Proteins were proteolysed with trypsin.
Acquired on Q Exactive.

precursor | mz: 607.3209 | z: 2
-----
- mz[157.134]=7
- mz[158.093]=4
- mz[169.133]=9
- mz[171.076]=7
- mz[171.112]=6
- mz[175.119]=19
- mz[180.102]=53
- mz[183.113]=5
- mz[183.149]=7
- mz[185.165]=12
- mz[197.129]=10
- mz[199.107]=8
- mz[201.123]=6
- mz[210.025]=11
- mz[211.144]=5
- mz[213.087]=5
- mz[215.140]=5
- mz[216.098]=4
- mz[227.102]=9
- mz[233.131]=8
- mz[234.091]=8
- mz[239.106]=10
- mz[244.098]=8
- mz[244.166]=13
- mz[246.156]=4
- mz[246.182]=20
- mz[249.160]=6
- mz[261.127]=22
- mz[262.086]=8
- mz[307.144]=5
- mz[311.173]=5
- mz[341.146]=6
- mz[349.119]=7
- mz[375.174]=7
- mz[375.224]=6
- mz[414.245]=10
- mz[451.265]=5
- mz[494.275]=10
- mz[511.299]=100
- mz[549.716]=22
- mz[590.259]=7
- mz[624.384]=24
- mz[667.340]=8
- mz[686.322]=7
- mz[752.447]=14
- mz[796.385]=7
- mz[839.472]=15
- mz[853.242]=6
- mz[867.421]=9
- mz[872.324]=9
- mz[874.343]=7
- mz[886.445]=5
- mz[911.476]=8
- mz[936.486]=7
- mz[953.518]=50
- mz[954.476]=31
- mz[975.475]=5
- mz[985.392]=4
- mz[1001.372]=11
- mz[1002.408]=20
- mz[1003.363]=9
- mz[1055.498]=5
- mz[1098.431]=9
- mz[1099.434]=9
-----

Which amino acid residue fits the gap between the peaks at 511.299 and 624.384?
That is a gap of 113.085, so it matches leucine or isoleucine (L/I) (residue mass 113.084).

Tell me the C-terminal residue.
R, arginine.

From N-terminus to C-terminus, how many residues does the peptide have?
A total of 11 residues.

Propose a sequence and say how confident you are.
LM[+15.9949]NSQLPPAAR
Reliability: 99%

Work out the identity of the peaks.
158.093: y1-NH3, 175.119: y1, 183.149: int. LP-CO, 197.129: b2-CH4SO, 211.144: int. LP, 216.098: int. SQ, 233.131: a2, 234.091: int. M[+15.9949]N-CO, 246.156: y2, 261.127: b2, 262.086: int. M[+15.9949]N, 311.173: b3-CH4SO, 349.119: int. M[+15.9949]NS, 375.174: b3, 414.245: y4, 494.275: y5-NH3, 511.299: y5, 590.259: b5, 624.384: y6, 686.322: b6-NH3, 752.447: y7, 839.472: y8, 936.486: y9-NH3, 953.518: y9

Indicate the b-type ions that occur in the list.
b2, b3 and b5.